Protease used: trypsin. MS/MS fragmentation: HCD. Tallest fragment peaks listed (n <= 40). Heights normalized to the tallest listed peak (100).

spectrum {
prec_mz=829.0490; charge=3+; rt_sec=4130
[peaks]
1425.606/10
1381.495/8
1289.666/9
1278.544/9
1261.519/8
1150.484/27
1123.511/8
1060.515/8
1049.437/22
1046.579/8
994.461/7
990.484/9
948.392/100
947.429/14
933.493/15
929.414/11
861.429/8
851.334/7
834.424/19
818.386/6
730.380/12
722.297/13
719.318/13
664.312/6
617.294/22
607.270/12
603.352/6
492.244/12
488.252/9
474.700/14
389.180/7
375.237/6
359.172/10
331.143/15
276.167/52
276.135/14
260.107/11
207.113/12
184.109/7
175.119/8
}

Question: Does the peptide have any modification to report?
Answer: No modifications to list.

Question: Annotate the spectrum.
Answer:
175.119  y1
260.107  b2
276.135  int(FQ)
276.167  y2
331.143  b3
389.180  int(PGSF)
474.700  y8²⁺
488.252  int(PGSFV)
492.244  y4
607.270  y5
617.294  int(PGSFVE)
719.318  b7
722.297  y6
818.386  b8
851.334  y7
929.414  b9-H2O
947.429  b9
948.392  y8
1049.437  y9
1060.515  b10
1150.484  y10
1261.519  y11-NH3
1278.544  y11
1425.606  y12

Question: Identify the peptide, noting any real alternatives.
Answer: QMAPGSFVEIFQTTPEDDTDTR (prob. 99%)

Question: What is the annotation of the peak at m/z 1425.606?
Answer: mz=1425.606; ion=y12; description=the last 12 residues (FQTTPEDDTDTR), charge 1+

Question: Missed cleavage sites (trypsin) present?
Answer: Zero missed sites.